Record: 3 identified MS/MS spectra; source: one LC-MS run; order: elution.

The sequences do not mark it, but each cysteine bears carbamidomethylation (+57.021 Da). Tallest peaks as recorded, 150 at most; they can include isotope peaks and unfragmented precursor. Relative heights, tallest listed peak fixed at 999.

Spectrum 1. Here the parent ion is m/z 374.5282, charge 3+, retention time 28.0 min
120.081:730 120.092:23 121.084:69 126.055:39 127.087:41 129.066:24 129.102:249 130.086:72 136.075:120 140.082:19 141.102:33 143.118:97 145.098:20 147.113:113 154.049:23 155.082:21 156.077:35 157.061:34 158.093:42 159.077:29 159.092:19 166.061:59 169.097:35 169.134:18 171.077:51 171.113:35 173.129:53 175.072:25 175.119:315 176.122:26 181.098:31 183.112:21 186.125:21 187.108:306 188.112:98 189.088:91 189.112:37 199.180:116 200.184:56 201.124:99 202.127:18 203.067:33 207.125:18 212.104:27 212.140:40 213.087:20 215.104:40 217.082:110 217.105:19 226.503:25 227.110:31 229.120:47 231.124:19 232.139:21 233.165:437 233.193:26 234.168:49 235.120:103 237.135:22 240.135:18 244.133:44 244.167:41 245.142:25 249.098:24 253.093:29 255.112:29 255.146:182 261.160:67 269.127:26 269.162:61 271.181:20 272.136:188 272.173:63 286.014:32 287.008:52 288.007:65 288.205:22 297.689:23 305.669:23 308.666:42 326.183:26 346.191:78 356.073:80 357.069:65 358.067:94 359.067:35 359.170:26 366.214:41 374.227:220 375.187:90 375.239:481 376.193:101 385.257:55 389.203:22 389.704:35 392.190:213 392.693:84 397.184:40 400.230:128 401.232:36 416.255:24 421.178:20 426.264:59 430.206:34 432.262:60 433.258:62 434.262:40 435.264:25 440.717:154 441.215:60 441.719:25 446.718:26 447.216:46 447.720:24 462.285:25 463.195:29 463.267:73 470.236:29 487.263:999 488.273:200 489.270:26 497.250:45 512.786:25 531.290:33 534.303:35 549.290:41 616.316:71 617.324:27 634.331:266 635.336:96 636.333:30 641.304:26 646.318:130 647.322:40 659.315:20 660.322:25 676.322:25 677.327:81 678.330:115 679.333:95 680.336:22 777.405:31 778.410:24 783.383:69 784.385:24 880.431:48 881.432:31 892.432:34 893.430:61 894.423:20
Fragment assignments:
175.119  y1
416.255  y3
531.290  y4
646.318  y5
783.383  y6
392.190  y6^2
880.431  y7
440.717  y7^2
497.250  y8^2
129.066  b2
158.093  y1-17
176.122  y1 13C
392.693  y6^2 13C
441.215  y7^2 13C
441.719  y7^2 13C2
647.322  y5 13C
784.385  y6 13C
881.432  y7 13C
Proposed sequence: AGIPHDDLQR
Certainty: very likely, 90%
Modified residues: none
Protein: Major facilitator superfamily (MFS) profile domain-containing protein (SEUCBS140593_004722, A0ABP0BR44)
Measured neutral mass: 1120.563 Da

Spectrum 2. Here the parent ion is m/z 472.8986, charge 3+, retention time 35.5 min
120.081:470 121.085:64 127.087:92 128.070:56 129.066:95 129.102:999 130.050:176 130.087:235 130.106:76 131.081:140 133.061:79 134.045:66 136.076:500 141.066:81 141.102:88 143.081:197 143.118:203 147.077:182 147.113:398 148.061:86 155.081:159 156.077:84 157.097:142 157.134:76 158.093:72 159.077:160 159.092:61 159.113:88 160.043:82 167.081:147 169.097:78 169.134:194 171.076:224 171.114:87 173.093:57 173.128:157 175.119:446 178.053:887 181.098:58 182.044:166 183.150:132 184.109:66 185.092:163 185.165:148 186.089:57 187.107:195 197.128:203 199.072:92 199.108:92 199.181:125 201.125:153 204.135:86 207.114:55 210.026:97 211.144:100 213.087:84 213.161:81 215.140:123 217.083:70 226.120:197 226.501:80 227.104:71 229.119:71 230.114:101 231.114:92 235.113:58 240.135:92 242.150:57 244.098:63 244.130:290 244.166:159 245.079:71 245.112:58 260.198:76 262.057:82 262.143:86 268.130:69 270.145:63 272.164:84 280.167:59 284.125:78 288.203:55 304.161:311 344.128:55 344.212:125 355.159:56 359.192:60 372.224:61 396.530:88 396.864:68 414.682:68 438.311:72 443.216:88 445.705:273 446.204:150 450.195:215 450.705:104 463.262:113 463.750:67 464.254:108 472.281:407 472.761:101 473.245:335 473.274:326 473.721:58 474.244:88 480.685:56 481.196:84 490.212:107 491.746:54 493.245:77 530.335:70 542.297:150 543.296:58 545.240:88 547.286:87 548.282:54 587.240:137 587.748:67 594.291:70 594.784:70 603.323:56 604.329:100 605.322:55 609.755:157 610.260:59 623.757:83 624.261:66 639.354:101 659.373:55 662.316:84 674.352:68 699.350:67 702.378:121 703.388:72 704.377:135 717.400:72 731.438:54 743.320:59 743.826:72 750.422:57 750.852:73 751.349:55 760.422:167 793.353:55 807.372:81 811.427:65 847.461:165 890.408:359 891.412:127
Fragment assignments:
175.119  y1
304.161  y2
547.286  y4
662.316  y5
793.353  y6
890.408  y7
445.705  y7^2
594.291  y10^2
396.530  y10^3
129.066  b2
230.114  b3
158.093  y1-17
493.245  y8-18^2
396.864  y10^3 13C
446.204  y7^2 13C
891.412  y7 13C
Proposed sequence: AGTPSLPMDKDER
Certainty: very likely, 90%
Modified residues: none
Protein: Kinesin-like protein (KLP1, A0ABP0CU96)
Measured neutral mass: 1415.674 Da

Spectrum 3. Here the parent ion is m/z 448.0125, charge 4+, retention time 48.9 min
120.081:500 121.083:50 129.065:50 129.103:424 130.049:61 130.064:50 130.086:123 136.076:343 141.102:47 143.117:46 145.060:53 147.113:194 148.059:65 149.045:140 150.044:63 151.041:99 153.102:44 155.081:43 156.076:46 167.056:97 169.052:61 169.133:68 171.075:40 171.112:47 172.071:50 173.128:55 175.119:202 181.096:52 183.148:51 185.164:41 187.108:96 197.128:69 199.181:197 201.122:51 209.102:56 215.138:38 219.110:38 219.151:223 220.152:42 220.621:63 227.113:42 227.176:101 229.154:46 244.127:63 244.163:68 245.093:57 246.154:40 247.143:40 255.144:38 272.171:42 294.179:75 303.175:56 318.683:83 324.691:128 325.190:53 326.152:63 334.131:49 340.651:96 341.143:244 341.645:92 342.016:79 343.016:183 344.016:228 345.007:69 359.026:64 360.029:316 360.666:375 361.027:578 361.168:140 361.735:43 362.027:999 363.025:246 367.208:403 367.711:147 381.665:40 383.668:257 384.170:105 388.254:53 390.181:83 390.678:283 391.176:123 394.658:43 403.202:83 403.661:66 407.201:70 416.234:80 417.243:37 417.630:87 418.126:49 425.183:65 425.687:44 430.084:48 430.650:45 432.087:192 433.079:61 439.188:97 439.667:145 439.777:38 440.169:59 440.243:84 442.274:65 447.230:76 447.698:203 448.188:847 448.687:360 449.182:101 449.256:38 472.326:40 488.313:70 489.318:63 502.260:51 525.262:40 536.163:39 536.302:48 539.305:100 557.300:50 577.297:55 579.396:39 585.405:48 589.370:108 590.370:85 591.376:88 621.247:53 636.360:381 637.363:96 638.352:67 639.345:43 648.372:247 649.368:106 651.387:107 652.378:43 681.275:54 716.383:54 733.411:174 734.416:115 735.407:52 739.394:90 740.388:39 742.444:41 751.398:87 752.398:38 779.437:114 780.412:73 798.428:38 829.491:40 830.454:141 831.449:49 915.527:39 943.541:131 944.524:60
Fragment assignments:
175.119  y1
246.154  y2
303.175  y3
440.243  y4
220.621  y4^2
539.305  y5
636.360  y6
318.683  y6^2
733.411  y7
367.208  y7^2
227.176  b2
579.396  b5
716.383  y7-17
199.181  a2
136.076  Imm-Y
367.711  y7^2 13C
637.363  y6 13C
734.416  y7 13C
Proposed sequence: ILVRPLYSNPPVHGAR
Certainty: very likely, 90%
Modified residues: none
Protein: Aspartate aminotransferase (AAT1, A0ABP0CMN4)
Measured neutral mass: 1788.021 Da

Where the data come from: Species sampled: Sporothrix sp. Proteolysis: trypsin. Spectra were acquired by HCD fragmentation; the instrument was Orbitrap Exploris 480.